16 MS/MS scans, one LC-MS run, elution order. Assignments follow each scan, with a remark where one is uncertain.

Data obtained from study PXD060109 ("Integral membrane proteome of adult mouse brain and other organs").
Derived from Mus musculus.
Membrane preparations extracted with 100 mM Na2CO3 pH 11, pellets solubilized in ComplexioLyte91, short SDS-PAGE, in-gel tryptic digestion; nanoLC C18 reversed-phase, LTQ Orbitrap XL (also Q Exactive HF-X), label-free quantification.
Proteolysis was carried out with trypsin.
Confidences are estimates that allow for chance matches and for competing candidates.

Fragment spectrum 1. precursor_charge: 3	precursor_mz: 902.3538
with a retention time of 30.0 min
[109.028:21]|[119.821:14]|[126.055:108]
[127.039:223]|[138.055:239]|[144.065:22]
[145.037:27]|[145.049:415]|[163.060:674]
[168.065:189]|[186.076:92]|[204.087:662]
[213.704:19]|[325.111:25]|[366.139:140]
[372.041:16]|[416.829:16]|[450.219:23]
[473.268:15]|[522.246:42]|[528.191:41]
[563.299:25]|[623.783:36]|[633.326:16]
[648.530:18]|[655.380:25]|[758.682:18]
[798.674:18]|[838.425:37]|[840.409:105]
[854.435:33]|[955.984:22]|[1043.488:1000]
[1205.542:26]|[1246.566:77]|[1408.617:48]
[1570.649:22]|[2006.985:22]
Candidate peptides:
#1 YN(HexNAc2Hex9)ISSEK | 90%
Modifications: an N-glycan of composition HexNAc2Hex9 on N2; Precursor mass error: +1.1 ppm; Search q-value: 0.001; Species: Mus musculus; Order not shown by the fragments: Y1-N2, S4-K7
Assigned peaks: 450.219 = y4 | 563.299 = y5 | 138.055 = HexNAc fragment | 144.065 = HexNAc fragment | 168.065 = HexNAc-2H2O | 186.076 = HexNAc-H2O | 204.087 = HexNAc | 366.139 = HexHexNAc | 522.246 = Y1 2+ | 528.191 = Hex2HexNAc | 623.783 = Y2 2+ | 840.409 = Y0 | 1043.488 = Y1 | 1246.566 = Y2 | 1408.617 = Y3 | 1570.649 = Y4

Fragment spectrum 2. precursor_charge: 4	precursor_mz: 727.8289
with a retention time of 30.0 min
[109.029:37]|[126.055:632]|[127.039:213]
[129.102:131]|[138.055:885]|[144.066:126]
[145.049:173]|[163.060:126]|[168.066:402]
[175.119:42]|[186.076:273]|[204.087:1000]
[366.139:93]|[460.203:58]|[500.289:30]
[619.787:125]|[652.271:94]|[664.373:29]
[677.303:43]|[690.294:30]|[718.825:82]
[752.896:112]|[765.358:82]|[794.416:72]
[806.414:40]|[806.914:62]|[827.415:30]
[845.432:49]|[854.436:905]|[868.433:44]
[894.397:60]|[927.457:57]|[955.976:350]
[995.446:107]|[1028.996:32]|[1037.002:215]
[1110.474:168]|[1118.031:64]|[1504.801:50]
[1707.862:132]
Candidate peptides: no peptide assigned

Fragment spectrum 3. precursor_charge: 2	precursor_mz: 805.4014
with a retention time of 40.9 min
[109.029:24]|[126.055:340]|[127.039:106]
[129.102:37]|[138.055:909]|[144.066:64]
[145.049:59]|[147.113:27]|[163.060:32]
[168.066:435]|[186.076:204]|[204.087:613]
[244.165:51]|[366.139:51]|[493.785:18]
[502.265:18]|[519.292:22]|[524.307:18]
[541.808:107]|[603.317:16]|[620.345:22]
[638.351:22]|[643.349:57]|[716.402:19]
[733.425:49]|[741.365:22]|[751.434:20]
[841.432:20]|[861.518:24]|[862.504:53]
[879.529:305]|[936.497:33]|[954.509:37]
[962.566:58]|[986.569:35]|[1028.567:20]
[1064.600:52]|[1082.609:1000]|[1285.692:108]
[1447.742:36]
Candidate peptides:
#1 KLN(HexNAc2Hex2)YTLK | 90%
Modifications: an N-glycan of composition HexNAc2Hex2 on N3; Precursor mass error: +0.8 ppm; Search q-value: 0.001; Species: Mus musculus; Order not shown by the fragments: none
Assigned peaks: 147.113 = y1 | 524.307 = y4 | 638.351 = y5 | 751.434 = y6 | 519.292 = b4 | 620.345 = b5 | 733.425 = b6 | 129.102 = y1-H2O | 502.265 = b4-NH3 | 603.317 = b5-NH3 | 716.402 = b6-NH3 | 138.055 = HexNAc fragment | 144.066 = HexNAc fragment | 168.066 = HexNAc-2H2O | 186.076 = HexNAc-H2O | 204.087 = HexNAc | 366.139 = HexHexNAc | 541.808 = Y1 2+ | 643.349 = Y2 2+ | 879.529 = Y0 | 1082.609 = Y1 | 1285.692 = Y2 | 1447.742 = Y3

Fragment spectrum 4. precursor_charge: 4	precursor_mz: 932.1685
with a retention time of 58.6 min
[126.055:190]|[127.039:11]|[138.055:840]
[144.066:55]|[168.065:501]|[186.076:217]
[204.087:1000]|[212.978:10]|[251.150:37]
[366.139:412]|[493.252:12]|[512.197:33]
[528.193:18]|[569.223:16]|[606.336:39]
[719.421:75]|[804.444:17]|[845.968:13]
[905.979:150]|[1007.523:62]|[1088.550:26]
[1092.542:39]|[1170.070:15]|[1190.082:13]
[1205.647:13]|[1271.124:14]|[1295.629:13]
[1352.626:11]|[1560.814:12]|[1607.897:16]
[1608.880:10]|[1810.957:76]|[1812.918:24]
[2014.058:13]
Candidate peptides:
#1 LHNQLLPNTTTVEK plus an N-glycan near 2118 Da; its composition is open | 90%
Assigned peaks: 251.150 = b2 | 493.252 = b4 | 606.336 = b5 | 719.421 = b6 | 138.055 = HexNAc fragment | 144.066 = HexNAc fragment | 168.065 = HexNAc-2H2O | 186.076 = HexNAc-H2O | 204.087 = HexNAc | 366.139 = HexHexNAc | 512.197 = HexHexNAcFuc | 528.193 = Hex2HexNAc | 804.444 = Y0 2+ | 905.979 = Y1 2+ | 1007.523 = Y2 2+ | 1088.550 = Y3 2+ | 1607.897 = Y0 | 1810.957 = Y1 | 2014.058 = Y2

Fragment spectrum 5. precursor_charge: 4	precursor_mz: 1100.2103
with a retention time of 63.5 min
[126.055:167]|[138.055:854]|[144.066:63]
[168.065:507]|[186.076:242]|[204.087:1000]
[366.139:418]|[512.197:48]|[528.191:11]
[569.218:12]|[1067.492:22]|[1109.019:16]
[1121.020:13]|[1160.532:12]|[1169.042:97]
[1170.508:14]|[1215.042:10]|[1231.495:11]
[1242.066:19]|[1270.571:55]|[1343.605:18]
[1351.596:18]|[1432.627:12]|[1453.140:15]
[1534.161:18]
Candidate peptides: unassigned

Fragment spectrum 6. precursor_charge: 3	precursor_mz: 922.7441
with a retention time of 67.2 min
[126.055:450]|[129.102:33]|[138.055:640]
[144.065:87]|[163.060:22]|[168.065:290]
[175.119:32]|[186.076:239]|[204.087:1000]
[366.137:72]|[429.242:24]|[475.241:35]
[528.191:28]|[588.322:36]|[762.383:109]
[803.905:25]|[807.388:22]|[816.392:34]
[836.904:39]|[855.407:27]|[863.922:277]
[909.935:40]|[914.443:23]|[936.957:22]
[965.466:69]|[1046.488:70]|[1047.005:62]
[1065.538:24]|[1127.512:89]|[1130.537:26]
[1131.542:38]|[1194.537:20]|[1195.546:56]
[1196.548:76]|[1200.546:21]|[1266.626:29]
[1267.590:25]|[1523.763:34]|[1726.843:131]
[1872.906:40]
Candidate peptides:
#1 KEN(HexNAc3Hex3Fuc1)SSYQVINWR selected as M+1 | 90%
Modifications: an N-glycan of composition HexNAc3Hex3Fuc1 on N3; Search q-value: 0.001; Species: Mus musculus; Order not shown by the fragments: K1-E2, N3-S4, S5-V8, N10-W11
Assigned peaks: 175.119 = y1 | 475.241 = y3 | 588.322 = y4 | 1065.538 = y8 | 1266.626 = y10 | 138.055 = HexNAc fragment | 144.065 = HexNAc fragment | 168.065 = HexNAc-2H2O | 186.076 = HexNAc-H2O | 204.087 = HexNAc | 366.137 = HexHexNAc | 528.191 = Hex2HexNAc | 762.383 = Y0 2+ | 863.922 = Y1 2+ | 936.957 = Y1+Fuc 2+ | 965.466 = Y2 2+ | 1046.488 = Y3 2+ | 1127.512 = Y4 2+ | 1523.763 = Y0 | 1726.843 = Y1 | 1872.906 = Y1+Fuc

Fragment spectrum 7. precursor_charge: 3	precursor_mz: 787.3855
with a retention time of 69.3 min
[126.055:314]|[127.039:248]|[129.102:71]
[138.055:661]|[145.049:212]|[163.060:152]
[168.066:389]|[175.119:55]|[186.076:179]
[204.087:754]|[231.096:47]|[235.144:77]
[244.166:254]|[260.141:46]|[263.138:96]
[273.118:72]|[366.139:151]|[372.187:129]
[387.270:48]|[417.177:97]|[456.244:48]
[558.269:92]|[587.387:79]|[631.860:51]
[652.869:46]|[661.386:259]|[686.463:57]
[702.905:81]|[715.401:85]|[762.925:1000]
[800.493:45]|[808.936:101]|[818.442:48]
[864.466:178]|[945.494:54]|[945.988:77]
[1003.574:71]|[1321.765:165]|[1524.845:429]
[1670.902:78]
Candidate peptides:
#1 VYMKN(HexNAc2Hex3Fuc1)VTVVLR | 90%
Modifications: an N-glycan of composition HexNAc2Hex3Fuc1 on N5; Precursor mass error: +0.3 ppm; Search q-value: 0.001; Species: Mus musculus; Order not shown by the fragments: V1-Y2, M3-K4, T7-V8, V9-L10
Assigned peaks: 175.119 = y1 | 387.270 = y3 | 587.387 = y5 | 686.463 = y6 | 800.493 = y7 | 263.138 = b2 | 235.144 = a2 | 138.055 = HexNAc fragment | 168.066 = HexNAc-2H2O | 186.076 = HexNAc-H2O | 204.087 = HexNAc | 366.139 = HexHexNAc | 661.386 = Y0 2+ | 762.925 = Y1 2+ | 864.466 = Y2 2+ | 945.494 = Y3 2+ | 1321.765 = Y0 | 1524.845 = Y1 | 1670.902 = Y1+Fuc | 260.141 = internal MK | 945.988 = Y3 2+ isotope

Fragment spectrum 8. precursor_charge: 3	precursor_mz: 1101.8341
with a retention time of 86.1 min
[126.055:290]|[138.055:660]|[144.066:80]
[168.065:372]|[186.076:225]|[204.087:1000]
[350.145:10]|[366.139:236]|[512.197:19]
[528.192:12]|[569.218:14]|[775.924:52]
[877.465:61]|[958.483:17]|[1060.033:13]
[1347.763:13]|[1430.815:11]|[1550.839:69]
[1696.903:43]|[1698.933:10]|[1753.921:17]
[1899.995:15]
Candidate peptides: unidentified

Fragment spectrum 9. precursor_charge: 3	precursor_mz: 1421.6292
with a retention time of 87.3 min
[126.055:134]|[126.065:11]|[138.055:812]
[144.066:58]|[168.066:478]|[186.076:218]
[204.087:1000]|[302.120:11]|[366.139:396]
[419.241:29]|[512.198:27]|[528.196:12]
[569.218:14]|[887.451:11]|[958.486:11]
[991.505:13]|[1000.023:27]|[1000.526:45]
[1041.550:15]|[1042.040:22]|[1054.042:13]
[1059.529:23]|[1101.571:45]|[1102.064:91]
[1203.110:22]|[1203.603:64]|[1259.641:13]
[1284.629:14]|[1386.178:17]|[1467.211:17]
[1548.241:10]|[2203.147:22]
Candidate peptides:
#1 VGVNKNQTVTATFGYPFR plus an N-glycan near 2264 Da; its composition is open | 90%
Assigned peaks: 419.241 = y3 | 887.451 = y7 | 958.486 = y8 | 1059.529 = y9 | 1259.641 = y11 | 1041.550 = b10 | 138.055 = HexNAc fragment | 144.066 = HexNAc fragment | 168.066 = HexNAc-2H2O | 186.076 = HexNAc-H2O | 204.087 = HexNAc | 366.139 = HexHexNAc | 512.198 = HexHexNAcFuc | 528.196 = Hex2HexNAc | 1000.023 = Y0 2+ | 1101.571 = Y1 2+ | 1203.110 = Y2 2+ | 1000.526 = Y0 2+ isotope | 1102.064 = Y1 2+ isotope

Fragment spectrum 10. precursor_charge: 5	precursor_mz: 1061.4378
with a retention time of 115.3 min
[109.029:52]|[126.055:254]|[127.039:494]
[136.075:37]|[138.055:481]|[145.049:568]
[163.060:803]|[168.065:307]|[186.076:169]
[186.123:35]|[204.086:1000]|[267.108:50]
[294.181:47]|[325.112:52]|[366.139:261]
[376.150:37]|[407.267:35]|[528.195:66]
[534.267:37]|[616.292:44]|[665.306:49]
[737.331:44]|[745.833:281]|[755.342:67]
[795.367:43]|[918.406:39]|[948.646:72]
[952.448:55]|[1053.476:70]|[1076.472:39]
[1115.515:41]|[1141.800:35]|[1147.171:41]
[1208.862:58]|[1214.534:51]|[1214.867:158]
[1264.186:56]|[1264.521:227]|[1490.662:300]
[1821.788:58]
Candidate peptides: no peptide assigned

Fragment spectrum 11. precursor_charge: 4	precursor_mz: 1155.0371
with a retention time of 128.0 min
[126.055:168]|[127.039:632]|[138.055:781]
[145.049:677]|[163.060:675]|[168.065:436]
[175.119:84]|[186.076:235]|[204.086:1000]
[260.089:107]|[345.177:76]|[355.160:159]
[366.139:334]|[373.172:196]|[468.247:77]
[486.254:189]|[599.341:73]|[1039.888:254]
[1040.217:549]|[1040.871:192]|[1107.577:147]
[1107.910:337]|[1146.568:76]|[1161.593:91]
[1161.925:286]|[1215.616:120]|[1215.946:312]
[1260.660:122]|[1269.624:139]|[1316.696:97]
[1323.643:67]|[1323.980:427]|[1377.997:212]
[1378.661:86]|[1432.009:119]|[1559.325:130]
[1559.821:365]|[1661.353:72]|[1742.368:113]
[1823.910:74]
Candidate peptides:
#1 GDSLIIFVDFKDLTHLN(HexNAc2Hex8)RTEVPASAR | 90%
Modifications: an N-glycan of composition HexNAc2Hex8 on N17; Precursor mass error: +0.7 ppm; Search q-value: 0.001; Species: Mus musculus; Order not shown by the fragments: G1-S3, F7-F10, K11-A25
Assigned peaks: 175.119 = y1 | 260.089 = b3 | 373.172 = b4 | 486.254 = b5 | 599.341 = b6 | 1107.577 = b10 | 355.160 = b4-H2O | 468.247 = b5-H2O | 345.177 = a4 | 138.055 = HexNAc fragment | 168.065 = HexNAc-2H2O | 186.076 = HexNAc-H2O | 204.086 = HexNAc | 366.139 = HexHexNAc | 1039.888 = Y1 3+ | 1161.593 = Y3 3+ | 1215.616 = Y4 3+ | 1269.624 = Y5 3+ | 1559.325 = Y1 2+ | 1040.217 = Y1 3+ isotope | 1161.925 = Y3 3+ isotope | 1215.946 = Y4 3+ isotope | 1559.821 = Y1 2+ isotope

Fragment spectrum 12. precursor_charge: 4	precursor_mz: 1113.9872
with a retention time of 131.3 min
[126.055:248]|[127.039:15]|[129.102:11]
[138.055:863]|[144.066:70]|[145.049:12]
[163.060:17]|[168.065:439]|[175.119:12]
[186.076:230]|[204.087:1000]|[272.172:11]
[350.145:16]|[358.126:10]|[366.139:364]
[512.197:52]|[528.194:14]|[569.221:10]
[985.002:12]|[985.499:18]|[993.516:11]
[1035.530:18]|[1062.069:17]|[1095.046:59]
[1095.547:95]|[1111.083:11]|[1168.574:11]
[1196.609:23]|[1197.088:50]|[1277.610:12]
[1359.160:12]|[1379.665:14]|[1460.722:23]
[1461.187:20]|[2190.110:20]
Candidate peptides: none found

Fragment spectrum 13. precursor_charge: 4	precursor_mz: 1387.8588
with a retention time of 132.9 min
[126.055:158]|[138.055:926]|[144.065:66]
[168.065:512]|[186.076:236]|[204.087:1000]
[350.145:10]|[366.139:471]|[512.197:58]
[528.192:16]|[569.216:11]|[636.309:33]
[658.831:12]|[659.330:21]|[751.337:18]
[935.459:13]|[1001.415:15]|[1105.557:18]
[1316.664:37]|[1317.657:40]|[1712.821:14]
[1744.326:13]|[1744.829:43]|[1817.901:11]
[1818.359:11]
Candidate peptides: not identified

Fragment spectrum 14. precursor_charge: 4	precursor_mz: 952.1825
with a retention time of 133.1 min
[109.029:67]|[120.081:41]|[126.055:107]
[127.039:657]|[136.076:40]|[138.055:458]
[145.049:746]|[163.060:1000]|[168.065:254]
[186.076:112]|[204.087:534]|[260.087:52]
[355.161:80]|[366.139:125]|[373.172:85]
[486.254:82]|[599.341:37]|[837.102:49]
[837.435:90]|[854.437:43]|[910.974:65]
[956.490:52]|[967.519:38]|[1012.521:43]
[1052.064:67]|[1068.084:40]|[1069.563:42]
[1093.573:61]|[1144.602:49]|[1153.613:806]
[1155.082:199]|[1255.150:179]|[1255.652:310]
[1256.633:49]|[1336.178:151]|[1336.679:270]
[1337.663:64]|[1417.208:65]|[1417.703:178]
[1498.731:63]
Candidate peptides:
#1 GDSLIIFVDFKDLTHLN(HexNAc2Hex8)R | 90%
Modifications: an N-glycan of composition HexNAc2Hex8 on N17; Precursor mass error: +0.9 ppm; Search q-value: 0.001; Species: Mus musculus; Order not shown by the fragments: G1-S3, F7-R18
Assigned peaks: 260.087 = b3 | 373.172 = b4 | 486.254 = b5 | 599.341 = b6 | 355.161 = b4-H2O | 956.490 = b17-NH3 2+ | 138.055 = HexNAc fragment | 168.065 = HexNAc-2H2O | 186.076 = HexNAc-H2O | 204.087 = HexNAc | 366.139 = HexHexNAc | 837.102 = Y2 3+ | 1052.064 = Y0 2+ | 1153.613 = Y1 2+ | 1255.150 = Y2 2+ | 1336.178 = Y3 2+ | 1417.208 = Y4 2+ | 120.081 = imm(F) | 837.435 = Y2 3+ isotope | 1255.652 = Y2 2+ isotope | 1336.679 = Y3 2+ isotope | 1417.703 = Y4 2+ isotope

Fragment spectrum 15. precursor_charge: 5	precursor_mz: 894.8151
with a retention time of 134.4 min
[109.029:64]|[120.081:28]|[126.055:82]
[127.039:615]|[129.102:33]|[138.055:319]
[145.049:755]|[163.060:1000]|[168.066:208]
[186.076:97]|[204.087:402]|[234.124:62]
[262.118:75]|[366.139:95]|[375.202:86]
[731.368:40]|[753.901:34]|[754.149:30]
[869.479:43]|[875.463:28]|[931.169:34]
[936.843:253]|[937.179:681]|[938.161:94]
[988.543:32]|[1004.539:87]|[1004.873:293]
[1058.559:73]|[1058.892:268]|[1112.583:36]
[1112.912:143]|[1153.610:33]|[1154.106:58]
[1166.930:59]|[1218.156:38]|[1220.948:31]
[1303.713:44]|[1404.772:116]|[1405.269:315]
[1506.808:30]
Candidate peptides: unknown

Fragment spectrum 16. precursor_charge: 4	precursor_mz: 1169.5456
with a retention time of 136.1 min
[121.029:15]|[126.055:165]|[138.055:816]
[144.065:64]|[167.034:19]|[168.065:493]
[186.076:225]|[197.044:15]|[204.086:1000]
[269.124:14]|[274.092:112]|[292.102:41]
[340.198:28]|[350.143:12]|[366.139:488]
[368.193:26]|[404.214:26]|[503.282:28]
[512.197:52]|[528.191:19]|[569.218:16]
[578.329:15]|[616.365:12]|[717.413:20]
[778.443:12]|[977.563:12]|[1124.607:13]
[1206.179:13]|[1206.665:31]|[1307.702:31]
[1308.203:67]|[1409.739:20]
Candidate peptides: unidentified